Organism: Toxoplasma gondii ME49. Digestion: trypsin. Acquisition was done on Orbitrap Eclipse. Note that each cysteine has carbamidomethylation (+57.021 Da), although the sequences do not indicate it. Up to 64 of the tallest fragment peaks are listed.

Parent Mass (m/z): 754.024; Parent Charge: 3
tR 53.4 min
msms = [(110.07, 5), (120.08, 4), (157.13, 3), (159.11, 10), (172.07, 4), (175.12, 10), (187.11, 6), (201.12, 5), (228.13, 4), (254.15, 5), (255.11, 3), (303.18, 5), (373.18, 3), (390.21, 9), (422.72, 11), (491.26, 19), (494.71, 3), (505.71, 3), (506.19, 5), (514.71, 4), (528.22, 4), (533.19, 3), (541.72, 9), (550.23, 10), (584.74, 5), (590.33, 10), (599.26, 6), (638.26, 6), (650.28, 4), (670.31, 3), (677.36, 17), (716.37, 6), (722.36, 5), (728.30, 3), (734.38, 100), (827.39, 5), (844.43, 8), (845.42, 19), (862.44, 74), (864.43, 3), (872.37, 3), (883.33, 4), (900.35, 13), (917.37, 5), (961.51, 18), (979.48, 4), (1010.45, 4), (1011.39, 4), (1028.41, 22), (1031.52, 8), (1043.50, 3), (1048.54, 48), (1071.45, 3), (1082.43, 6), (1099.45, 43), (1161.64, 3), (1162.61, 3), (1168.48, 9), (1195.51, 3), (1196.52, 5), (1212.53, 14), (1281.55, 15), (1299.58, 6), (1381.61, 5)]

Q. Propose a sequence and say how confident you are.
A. GNEEAHDFQAISVQGSVTSGAR
Est. probability: 99%
Other contenders: none

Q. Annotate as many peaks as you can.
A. 110.07 -> imm H; 120.08 -> imm F; 159.11 -> internal SV-CO; 172.07 -> b_2; 175.12 -> y_1; 187.11 -> internal SV; 201.12 -> internal IS; 228.13 -> internal VQ; 303.18 -> y_3; 373.18 -> y_4-NH3; 390.21 -> y_4; 422.72 -> y_9-H2O++; 491.26 -> y_5; 505.71 -> b_9-H2O++; 506.19 -> b_9-NH3++; 514.71 -> b_9++; 528.22 -> internal HDFQ; 541.72 -> b_10-NH3++; 550.23 -> b_10++; 590.33 -> y_6; 638.26 -> b_6; 650.28 -> b_12++; 677.36 -> y_7; 716.37 -> y_8-H2O; 734.38 -> y_8; 844.43 -> y_9-H2O; 845.42 -> y_9-NH3; 862.44 -> y_9; 883.33 -> b_8-NH3; 900.35 -> b_8; 961.51 -> y_10; 1011.39 -> b_9-NH3; 1028.41 -> b_9; 1031.52 -> y_11-NH3; 1048.54 -> y_11; 1071.45 -> a_10; 1099.45 -> b_10; 1161.64 -> y_12; 1195.51 -> b_11-NH3; 1212.53 -> b_11; 1281.55 -> b_12-H2O; 1299.58 -> b_12; 1381.61 -> b_13-NH3

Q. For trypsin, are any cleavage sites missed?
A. None were missed.

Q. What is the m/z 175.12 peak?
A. The signal at m/z 175.12 corresponds to y_1, namely the last residue (R), charge 1+.

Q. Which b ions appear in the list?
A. b2, b6, b8, b9, b10, b11 and b12.